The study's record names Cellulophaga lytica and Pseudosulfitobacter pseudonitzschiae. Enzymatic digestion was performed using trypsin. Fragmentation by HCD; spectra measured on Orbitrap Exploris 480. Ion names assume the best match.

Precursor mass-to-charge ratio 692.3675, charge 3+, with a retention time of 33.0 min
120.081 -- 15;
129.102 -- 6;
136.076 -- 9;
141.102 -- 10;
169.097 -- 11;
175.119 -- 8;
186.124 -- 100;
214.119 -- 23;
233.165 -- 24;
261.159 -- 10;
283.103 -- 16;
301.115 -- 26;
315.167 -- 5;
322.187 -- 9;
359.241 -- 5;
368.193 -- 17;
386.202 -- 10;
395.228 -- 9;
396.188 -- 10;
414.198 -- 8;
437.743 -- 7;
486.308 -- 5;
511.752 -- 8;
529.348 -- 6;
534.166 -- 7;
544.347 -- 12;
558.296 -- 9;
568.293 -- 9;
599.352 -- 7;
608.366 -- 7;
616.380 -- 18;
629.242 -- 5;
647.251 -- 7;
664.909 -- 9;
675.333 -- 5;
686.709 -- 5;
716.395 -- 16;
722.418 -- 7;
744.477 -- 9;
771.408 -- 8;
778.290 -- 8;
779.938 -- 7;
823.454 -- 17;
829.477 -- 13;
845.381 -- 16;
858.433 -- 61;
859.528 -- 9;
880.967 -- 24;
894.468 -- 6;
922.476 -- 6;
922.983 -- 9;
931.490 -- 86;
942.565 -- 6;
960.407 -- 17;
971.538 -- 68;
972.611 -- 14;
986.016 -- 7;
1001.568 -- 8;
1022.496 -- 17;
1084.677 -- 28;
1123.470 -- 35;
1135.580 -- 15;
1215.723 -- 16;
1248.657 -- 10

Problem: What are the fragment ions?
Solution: {"y1 +R": 175.119, "y3 +AI": 359.241, "y5 +GI": 529.348, "y6 +S": 616.380, "y7 +K": 744.477, "y9++ +IN": 486.308, "y10 +I": 1084.677, "y11 +M": 1215.723, "y11++": 608.366, "y12++ +L": 664.909, "y13++ +D": 722.418, "y14++ +D": 779.938, "y15++ +S": 823.454, "y16++ +D": 880.967, "y17++ +T": 931.490, "b2 +NV": 214.119, "b3 +T": 315.167, "y6-NH3": 599.352, "y17-H2O++": 922.476, "y17-NH3++": 922.983, "a2": 186.124}

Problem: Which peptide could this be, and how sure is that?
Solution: NVTDSDDLMIINKSGIAIR (firm, 99%)
Probably co-isolated: EGNIISNVYTFK/2 at m/z 692.86, with b3 301.115, y3 395.228, b4 414.198, y4 558.296, y6 771.408, y7 858.433